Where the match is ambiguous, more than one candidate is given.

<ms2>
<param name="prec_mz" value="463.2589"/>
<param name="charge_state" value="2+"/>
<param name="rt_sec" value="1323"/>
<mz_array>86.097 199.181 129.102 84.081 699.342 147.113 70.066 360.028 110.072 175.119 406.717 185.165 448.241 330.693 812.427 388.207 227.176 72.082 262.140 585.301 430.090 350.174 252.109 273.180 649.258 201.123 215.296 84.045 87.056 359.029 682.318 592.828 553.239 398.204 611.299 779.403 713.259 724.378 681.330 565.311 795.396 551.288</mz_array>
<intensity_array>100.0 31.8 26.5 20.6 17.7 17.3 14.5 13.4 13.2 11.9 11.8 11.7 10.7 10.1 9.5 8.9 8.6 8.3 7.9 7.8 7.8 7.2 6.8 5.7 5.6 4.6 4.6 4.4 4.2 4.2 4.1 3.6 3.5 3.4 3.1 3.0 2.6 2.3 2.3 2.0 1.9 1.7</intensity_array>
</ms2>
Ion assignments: y1 +K 147.113; y2 +D 262.140; y4 +SV 448.241; y5 +H 585.301; y6 +N 699.342; y6²⁺ 350.174; y7 +L 812.427; y7²⁺ 406.717; b2 +IL 227.176; b5 +NHS 565.311; b7 +VD 779.403; y1-H2O 129.102; y6-H2O 681.330; y6-NH3 682.318; y7-NH3 795.396; y7-NH3²⁺ 398.204; a2 199.181; int. NH 252.109; imm. V 72.082; imm. K-NH3 84.081; imm. L/I 86.097; imm. N 87.056; imm. H 110.072
Possible identities: {"ILNHSVDK": 0.99}
Calculated mass: 924.5029 Da
Share of listed intensity explained: 72%
Backbone bonds with an ion: 7 of 7
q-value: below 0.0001
Species: Mus musculus
Measured neutral mass: 924.503 Da
Order not fixed by the main ion series: none

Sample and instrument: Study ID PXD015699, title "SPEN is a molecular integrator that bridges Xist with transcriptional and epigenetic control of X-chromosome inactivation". Organism of origin: Mus musculus. Protease for the digest: trypsin. Acquired on Q Exactive HF-X with HCD.